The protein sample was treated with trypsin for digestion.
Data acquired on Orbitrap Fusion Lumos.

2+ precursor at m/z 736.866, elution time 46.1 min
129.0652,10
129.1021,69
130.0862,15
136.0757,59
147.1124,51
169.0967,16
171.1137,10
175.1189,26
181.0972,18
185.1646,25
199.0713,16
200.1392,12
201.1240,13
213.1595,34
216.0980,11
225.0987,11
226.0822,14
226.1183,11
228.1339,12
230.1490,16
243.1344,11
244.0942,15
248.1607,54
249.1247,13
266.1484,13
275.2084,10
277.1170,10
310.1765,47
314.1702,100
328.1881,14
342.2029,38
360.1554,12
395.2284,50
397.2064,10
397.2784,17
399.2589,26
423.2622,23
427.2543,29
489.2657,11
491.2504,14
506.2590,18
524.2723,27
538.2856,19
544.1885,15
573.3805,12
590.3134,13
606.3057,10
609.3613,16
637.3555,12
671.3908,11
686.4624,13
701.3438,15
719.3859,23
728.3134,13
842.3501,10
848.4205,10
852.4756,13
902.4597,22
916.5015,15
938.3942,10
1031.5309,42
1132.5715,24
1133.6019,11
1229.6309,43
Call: ENPTDDDIANLKK
Est. probability: 99%
Modifications: none | Explained intensity: 26% | Backbone bonds with an ion: 8 of 12 | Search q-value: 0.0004 | Order taken from the database: E1-N2, A9-L11
Annotated peaks: 129.1021 = y1-H2O; 147.1124 = y1; 1229.6309 = y11; 1031.5309 = y9; 1132.5715 = y10; 244.0942 = b2; 916.5015 = y8; 544.1885 = int. PTDDD; 130.0862 = y1-NH3; 226.0822 = b2-H2O; 686.4624 = y6; 573.3805 = y5; 216.0980 = a2; 275.2084 = y2; 606.3057 = y11-H2O++